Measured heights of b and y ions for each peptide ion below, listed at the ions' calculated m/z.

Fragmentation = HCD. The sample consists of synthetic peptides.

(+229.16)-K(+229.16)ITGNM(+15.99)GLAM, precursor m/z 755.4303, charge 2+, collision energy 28
150.058 2 y1
221.095 5 y2
486.816 4 b5^2
560.333 10 b6^2
587.428 6 b1
588.844 36 b7^2
645.386 100 b8^2
680.905 91 b9^2
700.512 5 b2
801.560 3 b3
810.348 1 y8
858.581 1 b4
972.624 3 b5
1119.660 1 b6
1176.681 1 b7
1289.765 2 b8

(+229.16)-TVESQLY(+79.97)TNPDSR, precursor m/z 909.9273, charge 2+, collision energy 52
175.119 35 y1
262.151 100 y2
331.218 48 b1
377.178 3 y3
430.286 20 b2
474.231 6 y4
559.329 27 b3
588.274 3 y5
646.361 15 b4
774.419 13 b5
887.504 3 b6

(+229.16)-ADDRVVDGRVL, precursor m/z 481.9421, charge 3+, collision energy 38
132.102 12 y1
231.170 9 y2
301.207 12 b1
344.185 31 b4^2
393.719 4 b5^2
416.234 100 b2
443.253 10 b6^2
444.293 54 y4
457.283 30 y8^2
500.767 39 b7^2
514.796 75 y9^2
529.277 9 b8^2
531.261 27 b3
559.320 36 y5
572.309 3 y10^2
658.388 24 y6
757.457 16 y7

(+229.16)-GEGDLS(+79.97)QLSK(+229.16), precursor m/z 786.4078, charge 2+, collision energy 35
287.192 12 b1
376.276 37 y1
416.234 24 b2
463.308 38 y2
473.256 8 b3
576.392 18 y3
588.283 100 b4
701.367 14 b5
704.450 14 y4
871.449 4 y5
984.533 4 y6
1099.560 3 y7

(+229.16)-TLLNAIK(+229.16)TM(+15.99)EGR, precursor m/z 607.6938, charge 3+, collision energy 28
175.119 28 y1
232.140 100 y2
331.218 28 b1
361.183 7 y3
444.302 33 b2
483.766 2 y6^2
540.308 4 y7^2
557.386 30 b3
575.826 7 y8^2
606.908 74 b7^2
609.266 4 y5
632.848 7 y9^2
657.431 33 b8^2
671.429 37 b4
689.390 9 y10^2
730.949 11 b9^2
742.466 41 b5
745.932 13 y11^2
795.470 37 b10^2
823.981 20 b11^2
855.550 20 b6
966.524 7 y6

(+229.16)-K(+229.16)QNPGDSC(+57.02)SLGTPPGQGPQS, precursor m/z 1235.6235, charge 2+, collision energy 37
234.108 1 y2
331.161 11 y3
388.183 6 y4
516.241 2 y5
573.263 2 y6
587.428 13 b1
670.315 23 y7
715.487 10 b2
767.368 100 y8
773.408 5 b10^2
801.919 10 b11^2
829.530 29 b3
852.443 8 b12^2
868.416 1 y9
900.969 1 b13^2
926.582 2 b4
983.604 2 b5
1098.631 21 b6
1185.663 2 b7
1345.693 1 b8
1432.725 3 b9
1545.810 2 b10
1602.831 4 b11
1703.879 3 b12

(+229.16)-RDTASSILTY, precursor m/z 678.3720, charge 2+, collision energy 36
182.081 41 y1
283.129 54 y2
380.711 11 b5^2
386.271 8 b1
396.213 1 y3
424.227 100 b6^2
480.769 92 b7^2
501.298 8 b2
537.311 58 b8^2
587.835 14 b9^2
602.346 2 b3
673.383 3 b4
760.415 7 b5
847.447 85 b6
960.531 77 b7
1073.615 28 b8
1174.663 3 b9

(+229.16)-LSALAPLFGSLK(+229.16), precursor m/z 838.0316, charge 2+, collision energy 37
343.254 28 b1
376.276 32 y1
430.286 26 b2
489.360 13 y2
495.813 1 y7^2
501.323 56 b3
576.392 11 y3
614.407 79 b4
633.413 27 y4
685.445 83 b5
780.482 25 y5
782.497 4 b6
893.566 6 y6
895.581 12 b7
990.619 100 y7
1042.650 6 b8
1061.656 34 y8
1099.671 2 b9
1174.740 11 y9
1186.703 4 b10
1245.777 7 y10
1299.787 3 b11
1332.809 16 y11

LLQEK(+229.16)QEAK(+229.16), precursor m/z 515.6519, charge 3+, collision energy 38
227.175 20 b2
355.234 6 b3
376.276 67 y1
447.313 100 y2
531.340 37 y5^2
576.355 42 y3
595.861 50 y6^2
659.890 63 y7^2
704.414 33 y4
716.432 11 y8^2